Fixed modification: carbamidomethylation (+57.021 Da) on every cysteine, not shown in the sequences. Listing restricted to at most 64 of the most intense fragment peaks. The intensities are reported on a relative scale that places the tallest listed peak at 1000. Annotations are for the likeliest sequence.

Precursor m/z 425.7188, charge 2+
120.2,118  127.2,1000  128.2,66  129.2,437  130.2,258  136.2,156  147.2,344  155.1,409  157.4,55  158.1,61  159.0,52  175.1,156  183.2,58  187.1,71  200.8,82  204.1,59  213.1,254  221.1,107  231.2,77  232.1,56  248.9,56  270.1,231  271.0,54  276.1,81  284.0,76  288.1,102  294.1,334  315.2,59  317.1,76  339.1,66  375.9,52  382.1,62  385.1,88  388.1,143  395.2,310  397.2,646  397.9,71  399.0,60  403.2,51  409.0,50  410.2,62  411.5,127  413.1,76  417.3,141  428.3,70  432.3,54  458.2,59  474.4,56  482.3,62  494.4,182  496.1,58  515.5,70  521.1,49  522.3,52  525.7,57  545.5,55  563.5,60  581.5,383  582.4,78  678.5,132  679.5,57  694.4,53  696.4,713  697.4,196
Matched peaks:
- 147.2: y1
- 294.1: y2
- 395.2: y3
- 494.4: y4
- 581.5: y5
- 696.4: y6
- 397.2: y7^2
- 155.1: b2
- 270.1: b3
- 129.2: y1-H2O
- 276.1: y2-H2O
- 339.1: b4-H2O
- 127.2: a2
- 120.2: Imm-F
- 582.4: y5 13C
- 697.4: y6 13C
Possible sequences:
1. GPDSVTFK (confident)
Calculated monoisotopic mass: 849.4232 Da
Intensity explained: 59%
Backbone bonds with an ion: 7 of 7
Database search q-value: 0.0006
Protein match: S-adenosylmethionine synthase (metK, A9W731)
Position in protein: 61-68
Organism: Methylorubrum extorquens
Residues the ladder does not order: none

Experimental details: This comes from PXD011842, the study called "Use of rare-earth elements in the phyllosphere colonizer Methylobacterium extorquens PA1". Species: Methylorubrum extorquens PA1. Recorded for this sample: strain: PA1; material: bacterial cells. The protein sample was treated with trypsin for digestion. Spectra were recorded on Orbitrap Fusion using HCD fragmentation. Fragment m/z values are accurate only to about 0.5.